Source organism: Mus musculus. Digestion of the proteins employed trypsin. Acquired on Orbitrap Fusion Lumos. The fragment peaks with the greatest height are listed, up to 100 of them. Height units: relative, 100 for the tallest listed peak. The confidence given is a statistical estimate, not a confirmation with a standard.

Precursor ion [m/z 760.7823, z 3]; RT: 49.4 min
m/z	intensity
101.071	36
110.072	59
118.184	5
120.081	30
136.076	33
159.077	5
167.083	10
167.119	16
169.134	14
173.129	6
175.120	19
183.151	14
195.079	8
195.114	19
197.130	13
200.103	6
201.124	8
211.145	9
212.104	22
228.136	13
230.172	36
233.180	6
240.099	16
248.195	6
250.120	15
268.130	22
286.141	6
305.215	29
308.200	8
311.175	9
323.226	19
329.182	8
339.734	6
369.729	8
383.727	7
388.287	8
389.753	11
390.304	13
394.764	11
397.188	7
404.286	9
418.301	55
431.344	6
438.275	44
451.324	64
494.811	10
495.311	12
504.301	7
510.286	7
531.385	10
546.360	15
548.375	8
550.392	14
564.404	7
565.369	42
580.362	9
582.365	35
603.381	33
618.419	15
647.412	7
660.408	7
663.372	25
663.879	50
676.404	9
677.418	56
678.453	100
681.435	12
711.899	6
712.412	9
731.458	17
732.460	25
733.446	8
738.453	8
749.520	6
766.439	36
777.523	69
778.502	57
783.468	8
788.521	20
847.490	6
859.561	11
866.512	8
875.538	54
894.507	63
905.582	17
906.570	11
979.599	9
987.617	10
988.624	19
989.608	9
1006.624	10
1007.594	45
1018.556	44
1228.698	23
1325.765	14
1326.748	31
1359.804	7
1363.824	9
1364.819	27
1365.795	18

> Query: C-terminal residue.
Lysine, written K.

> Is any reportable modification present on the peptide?
Reportable modification: yes; a TMTpro tag on the N-terminus and a TMTpro tag on K15.

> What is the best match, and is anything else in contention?
[TMTpro]-LQGYQLPSTLPPVMK[TMTpro]
Estimated probability: 0.99

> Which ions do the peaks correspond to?
451.32 [y1], 582.37 [y2], 681.44 [y3], 389.75 [y4^2], 875.54 [y5], 438.28 [y5^2], 988.62 [y6], 494.81 [y6^2], 418.30 [b1], 546.36 [b2], 603.38 [b3], 766.44 [b4], 894.51 [b5], 1007.59 [b6], 390.30 [a1], 738.45 [a4], 866.51 [a5], 979.60 [a6], 268.13 [internal PST-18], 286.14 [internal PST], 308.20 [internal LPP], 101.07 [imm Q], 136.08 [imm Y], 305.22 [whole tag], 495.31 [y6^2+i]
Apparently also in the isolation window: [TMTpro]-LLSLGAQANFFHPEK[TMTpro] [z=3] - 531.39 [b2], 580.36 [y2], 618.42 [b3], 677.42 [y3], 788.52 [b5], 859.56 [b6], 987.62 [b7]